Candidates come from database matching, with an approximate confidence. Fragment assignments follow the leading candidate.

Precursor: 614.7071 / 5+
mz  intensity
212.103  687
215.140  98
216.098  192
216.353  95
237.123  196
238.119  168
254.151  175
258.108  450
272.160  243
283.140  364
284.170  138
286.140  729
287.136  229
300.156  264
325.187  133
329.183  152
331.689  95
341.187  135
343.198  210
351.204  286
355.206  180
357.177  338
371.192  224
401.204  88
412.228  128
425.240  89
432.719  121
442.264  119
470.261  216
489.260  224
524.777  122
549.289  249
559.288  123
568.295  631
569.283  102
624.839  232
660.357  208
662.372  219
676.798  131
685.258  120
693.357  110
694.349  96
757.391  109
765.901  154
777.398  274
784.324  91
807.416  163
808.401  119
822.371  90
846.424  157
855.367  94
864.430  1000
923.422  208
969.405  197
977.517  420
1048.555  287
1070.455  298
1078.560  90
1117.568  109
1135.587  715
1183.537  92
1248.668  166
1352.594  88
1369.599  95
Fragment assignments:
212.103 int PN
215.140 int LT
216.098 int TN
254.151 int ALS-H2O
258.108 int ADA
272.160 int ALS
283.140 int PNA
284.170 y2
286.140 b3
287.136 int TNA
300.156 int DAL
329.183 a4
331.689 y5 2+
343.198 int ALSA
355.206 y3
357.177 b4
371.192 int ADAL
401.204 int DALT
432.719 y7 2+
442.264 a5
470.261 b5
489.260 y8 2+
524.777 y9 2+
549.289 y4
559.288 y10-H2O 2+
568.295 y10 2+
624.839 y11 2+
660.357 y12 2+
662.372 y5
757.391 y14-NH3 2+
765.901 y14 2+
777.398 y6
846.424 y7-H2O
864.430 y7
977.517 y8
1048.555 y9
1117.568 y10-H2O
1135.587 y10
1248.668 y11
Peptide matches:
- VADALTNAVAHVDDM[+15.9949]PNALSALSDLH[+57.0215]AHK (45%)
- VADALTNAVAHVDDM[+15.9949]PNALSALSDLHAH[+57.0215]K (25%)

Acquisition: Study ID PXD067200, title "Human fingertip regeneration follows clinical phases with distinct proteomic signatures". Species: Homo sapiens. Proteolytic enzyme: trypsin. MS instrument: Q Exactive HF.